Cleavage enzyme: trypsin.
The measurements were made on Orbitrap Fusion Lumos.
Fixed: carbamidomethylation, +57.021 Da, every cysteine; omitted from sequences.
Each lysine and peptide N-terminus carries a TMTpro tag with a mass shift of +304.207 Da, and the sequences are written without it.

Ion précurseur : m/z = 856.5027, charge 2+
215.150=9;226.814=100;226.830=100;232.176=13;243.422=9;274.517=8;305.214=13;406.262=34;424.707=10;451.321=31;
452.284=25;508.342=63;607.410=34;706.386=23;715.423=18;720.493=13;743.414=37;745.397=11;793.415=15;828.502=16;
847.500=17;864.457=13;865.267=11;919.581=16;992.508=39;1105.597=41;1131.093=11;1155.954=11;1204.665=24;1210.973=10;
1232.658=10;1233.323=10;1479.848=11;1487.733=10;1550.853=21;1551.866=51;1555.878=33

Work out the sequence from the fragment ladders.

The precursor at m/z 856.5027 with charge 2+ has a neutral mass of 1710.991 Da.

y series from the C-terminal end, starting value H2O + H+ (19.018):
y1 451.321: +432.303 = K(+304.21)
y2 508.342: +57.021 = G
y3 607.410: +99.068 = V
y4 720.493: +113.083 = L/I
From the last y ion to the whole peptide (MH+): 991.51 = residues left unassigned

b series (read from the N-terminus; start 1.007, a proton):
b1 406.262: +405.255 = T with the terminal +304.21
b3 706.386: +300.124 = perhaps H + Y, or N + W (order unknown)
b4 793.415: +87.029 = S
b5 864.457: +71.042 = A
b6 992.508: +128.051 = Q
b7 1105.597: +113.089 = L/I
b8 1204.665: +99.068 = V
The gap from the last b ion to the whole peptide (MH+, less water) is 489.32, which corresponds to perhaps G + K(+304.21) (order unknown)

Result: T<gap 300.124>SAQLVGK, incomplete where a mass is shown. Mass does not tell L from I, so L stands for either.

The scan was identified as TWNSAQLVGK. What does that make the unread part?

The gap of 300.124 is WN, calculated 300.122.
Whole peptide: calculated 1710.991 Da, measured 1710.991.

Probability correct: 99%
Annotation:
* 305.214 = whole tag
* 406.262 = b1
* 451.321 = y1
* 508.342 = y2
* 607.410 = y3
* 706.386 = b3
* 720.493 = y4
* 793.415 = b4
* 847.500 = precursor-H2O++
* 864.457 = b5
* 992.508 = b6
* 1105.597 = b7
* 1204.665 = b8